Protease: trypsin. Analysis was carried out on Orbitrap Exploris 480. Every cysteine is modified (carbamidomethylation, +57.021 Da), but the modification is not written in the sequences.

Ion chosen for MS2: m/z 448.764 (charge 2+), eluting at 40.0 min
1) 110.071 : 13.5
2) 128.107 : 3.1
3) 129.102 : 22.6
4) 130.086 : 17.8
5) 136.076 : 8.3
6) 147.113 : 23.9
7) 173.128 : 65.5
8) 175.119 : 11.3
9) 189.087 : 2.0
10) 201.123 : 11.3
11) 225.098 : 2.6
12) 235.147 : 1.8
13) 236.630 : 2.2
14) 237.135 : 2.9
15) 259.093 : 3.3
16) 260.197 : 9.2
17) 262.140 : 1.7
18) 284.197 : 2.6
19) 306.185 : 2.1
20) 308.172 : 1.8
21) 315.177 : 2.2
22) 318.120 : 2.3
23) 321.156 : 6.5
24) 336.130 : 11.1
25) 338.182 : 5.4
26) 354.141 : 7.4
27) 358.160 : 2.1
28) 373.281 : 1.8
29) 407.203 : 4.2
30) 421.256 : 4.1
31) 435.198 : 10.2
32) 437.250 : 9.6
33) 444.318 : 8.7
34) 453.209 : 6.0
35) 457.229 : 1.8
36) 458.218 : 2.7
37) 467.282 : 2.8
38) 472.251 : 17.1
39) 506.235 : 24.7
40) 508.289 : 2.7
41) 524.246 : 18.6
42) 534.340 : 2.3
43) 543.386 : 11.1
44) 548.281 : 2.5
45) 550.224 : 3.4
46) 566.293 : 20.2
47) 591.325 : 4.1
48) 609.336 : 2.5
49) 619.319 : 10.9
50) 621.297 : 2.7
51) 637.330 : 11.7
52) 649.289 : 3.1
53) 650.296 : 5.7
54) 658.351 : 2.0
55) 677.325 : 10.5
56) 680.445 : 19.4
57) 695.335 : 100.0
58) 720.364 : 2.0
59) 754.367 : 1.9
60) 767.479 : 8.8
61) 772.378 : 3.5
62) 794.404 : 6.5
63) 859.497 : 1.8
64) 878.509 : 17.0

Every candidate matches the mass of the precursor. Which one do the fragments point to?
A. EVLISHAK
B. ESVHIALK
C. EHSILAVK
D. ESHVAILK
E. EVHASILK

Answer: D
Tally of matched b and y ions: 2 for A, 8 for B, 4 for C, 11 for D and 6 for E.

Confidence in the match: 99%
Assignments: 110.071 immonium H, 129.102 y1-H2O+, 130.086 y1-NH3+, 147.113 y1+, 189.087 a2+, 260.197 y2+, 284.197 internal VAI, 308.172 internal HVA, 336.130 b3-H2O+, 354.141 b3+, 373.281 y3+, 421.256 internal HVAI, 435.198 b4-H2O+, 444.318 y4+, 453.209 b4+, 506.235 b5-H2O+, 524.246 b5+, 543.386 y5+, 609.336 a6+, 619.319 b6-H2O+, 637.330 b6+, 680.445 y6+, 767.479 y7+